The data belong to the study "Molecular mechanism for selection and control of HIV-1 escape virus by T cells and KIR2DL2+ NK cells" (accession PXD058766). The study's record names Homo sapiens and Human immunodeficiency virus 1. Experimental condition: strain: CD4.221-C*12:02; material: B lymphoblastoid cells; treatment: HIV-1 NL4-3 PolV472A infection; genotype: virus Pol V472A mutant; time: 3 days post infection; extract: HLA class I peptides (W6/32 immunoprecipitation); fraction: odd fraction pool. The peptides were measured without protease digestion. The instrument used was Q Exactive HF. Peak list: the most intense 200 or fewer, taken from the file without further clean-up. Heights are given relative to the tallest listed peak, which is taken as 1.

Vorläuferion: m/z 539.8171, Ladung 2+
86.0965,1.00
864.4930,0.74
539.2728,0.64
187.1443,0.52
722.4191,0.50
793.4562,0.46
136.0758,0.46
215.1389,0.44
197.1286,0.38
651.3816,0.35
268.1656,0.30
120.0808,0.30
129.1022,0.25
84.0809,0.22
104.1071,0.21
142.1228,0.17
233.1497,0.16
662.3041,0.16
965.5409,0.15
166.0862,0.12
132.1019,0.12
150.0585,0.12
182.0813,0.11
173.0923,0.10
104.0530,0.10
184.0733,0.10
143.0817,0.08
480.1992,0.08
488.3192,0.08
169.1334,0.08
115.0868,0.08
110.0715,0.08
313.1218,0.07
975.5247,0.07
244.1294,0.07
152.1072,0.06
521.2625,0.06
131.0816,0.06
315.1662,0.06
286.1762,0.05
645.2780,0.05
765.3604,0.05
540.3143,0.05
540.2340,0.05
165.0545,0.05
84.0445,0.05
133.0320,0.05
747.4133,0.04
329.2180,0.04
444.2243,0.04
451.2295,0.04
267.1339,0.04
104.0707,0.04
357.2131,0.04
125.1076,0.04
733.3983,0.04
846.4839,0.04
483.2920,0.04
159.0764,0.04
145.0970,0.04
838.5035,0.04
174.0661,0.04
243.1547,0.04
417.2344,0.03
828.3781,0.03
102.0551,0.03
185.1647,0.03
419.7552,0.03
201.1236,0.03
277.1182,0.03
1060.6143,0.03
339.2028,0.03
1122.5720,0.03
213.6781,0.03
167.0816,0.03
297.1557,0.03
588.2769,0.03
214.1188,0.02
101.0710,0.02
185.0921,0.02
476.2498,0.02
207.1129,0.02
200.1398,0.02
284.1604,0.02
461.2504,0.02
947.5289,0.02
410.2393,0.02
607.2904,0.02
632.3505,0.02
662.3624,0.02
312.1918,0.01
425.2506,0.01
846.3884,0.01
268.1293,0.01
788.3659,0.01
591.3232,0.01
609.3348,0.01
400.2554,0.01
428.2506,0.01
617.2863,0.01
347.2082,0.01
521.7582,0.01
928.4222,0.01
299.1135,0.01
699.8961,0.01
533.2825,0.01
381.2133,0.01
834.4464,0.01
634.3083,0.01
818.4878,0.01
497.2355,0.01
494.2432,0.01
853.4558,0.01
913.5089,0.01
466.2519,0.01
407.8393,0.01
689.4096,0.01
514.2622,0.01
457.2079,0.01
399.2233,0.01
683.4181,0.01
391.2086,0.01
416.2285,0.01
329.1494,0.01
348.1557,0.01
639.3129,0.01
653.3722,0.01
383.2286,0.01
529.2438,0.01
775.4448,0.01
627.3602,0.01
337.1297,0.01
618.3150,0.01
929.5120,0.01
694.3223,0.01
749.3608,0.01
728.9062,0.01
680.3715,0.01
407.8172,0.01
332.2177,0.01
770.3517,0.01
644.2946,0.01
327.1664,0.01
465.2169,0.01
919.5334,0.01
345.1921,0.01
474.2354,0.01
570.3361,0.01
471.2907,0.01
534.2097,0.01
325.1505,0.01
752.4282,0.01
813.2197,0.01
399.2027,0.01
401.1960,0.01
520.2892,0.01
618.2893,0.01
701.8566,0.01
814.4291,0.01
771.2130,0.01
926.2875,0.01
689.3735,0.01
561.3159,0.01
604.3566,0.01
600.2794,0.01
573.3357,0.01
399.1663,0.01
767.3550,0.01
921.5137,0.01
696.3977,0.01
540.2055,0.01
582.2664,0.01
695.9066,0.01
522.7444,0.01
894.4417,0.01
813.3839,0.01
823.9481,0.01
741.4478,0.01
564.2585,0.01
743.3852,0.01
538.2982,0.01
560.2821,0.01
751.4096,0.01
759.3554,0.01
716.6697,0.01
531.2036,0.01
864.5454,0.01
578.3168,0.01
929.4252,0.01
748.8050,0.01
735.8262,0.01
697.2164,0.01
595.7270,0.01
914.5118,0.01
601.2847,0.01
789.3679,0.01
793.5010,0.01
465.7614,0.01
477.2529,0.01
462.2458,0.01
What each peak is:
- y1 +L, 132.10
- y2 +T, 233.15
- y3 +V, 332.22
- y4 +R, 488.32
- y5 +Y, 651.38
- y6 +A, 722.42
- y7 +A, 793.46
- y8 +A, 864.49
- y9 +T, 965.54
- b2 +LT, 215.14
- b3 +A, 286.18
- b4 +A, 357.21
- b5 +A, 428.25
- b7 +YR, 747.41
- b8 +V, 846.48
- b9 +T, 947.53
- y4-NH3, 471.29
- y7-H2O, 775.44
- b2-H2O, 197.13
- b3-H2O, 268.17
- b4-H2O, 339.20
- b5-H2O, 410.24
- b9-H2O, 929.51
- a2, 187.14
- a4, 329.22
- a5, 400.26
- a8, 818.49
- a9, 919.53
- int AA-CO, 115.09
- int AA, 143.08
- int TA-CO, 145.10
- int TA, 173.09
- int VT, 201.12
- int AAA, 214.12
- int TAA, 244.13
- int TAAA, 315.17
- int AYR, 391.21
- int AAYR, 462.25
- int YRVT, 520.29
- immonium L/I, 86.10
- immonium Y, 136.08
Match: LTAAAYRVTL (prob. 0.99)
Mods: none
Elemental formula: C49H83N13O14
Theoretical neutral mass: 1077.6182 Da
Precursor mass error: +1.3 ppm
Bond coverage: 9 of 9
Source protein: NADH dehydrogenase [ubiquinone] 1 alpha subcomplex subunit 11 (NDUFA11, Q86Y39)
Residues: 34-43
Organism: Homo sapiens
Residues whose order the peaks leave open: none
Looks chimeric with: SAMKEFAYM [z=2] - y1 150.06, b2 159.08, y2 313.12, b6 694.32, b7 765.36, y6 788.37, b8 928.42